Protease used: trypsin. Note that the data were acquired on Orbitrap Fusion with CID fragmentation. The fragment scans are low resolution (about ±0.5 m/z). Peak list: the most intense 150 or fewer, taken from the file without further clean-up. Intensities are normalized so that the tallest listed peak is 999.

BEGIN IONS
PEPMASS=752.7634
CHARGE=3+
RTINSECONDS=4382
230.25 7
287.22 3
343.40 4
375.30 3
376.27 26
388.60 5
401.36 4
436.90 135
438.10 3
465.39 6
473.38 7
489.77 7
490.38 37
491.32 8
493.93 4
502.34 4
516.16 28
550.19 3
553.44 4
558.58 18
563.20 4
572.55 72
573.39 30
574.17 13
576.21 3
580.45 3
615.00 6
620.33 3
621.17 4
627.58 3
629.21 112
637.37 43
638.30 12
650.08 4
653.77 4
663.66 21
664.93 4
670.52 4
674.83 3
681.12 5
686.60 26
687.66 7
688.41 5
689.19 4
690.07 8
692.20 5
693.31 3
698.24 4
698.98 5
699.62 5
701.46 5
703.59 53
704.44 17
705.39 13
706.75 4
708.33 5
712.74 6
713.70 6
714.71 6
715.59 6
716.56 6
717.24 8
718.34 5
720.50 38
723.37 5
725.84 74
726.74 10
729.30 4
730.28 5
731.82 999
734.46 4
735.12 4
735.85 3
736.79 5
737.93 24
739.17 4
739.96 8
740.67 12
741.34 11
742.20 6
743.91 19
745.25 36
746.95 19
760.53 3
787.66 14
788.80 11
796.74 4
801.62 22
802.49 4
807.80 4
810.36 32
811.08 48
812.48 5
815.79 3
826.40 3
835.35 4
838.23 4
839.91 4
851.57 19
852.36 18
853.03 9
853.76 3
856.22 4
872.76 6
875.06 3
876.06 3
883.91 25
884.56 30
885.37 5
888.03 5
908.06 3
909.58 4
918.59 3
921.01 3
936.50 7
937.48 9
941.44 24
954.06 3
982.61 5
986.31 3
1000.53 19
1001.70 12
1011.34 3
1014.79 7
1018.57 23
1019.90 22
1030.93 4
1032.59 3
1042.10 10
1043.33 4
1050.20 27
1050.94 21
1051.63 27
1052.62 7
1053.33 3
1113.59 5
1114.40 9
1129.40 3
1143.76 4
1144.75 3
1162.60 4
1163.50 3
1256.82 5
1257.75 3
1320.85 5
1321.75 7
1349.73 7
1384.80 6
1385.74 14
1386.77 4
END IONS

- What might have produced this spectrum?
  [TMT6plex]-GLK[TMT6plex]DGTILC[Methylthio]TLM[Oxidation]NK[TMT6plex] (prob. 99%)

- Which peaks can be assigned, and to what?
    376.27 y1
  436.90 b4++
  490.38 y2
  491.32 y2 M+1
  516.16 b6++
  572.55 b7++
  629.21 b8++
  637.37 y3
  638.30 y3 M+1
  703.59 b9++
  801.62 b11-H2O++
  810.36 b11++
  883.91 b12++

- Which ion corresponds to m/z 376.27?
  The annotation at m/z 376.27 is y1, which stands for the last residue (K), charge 1+.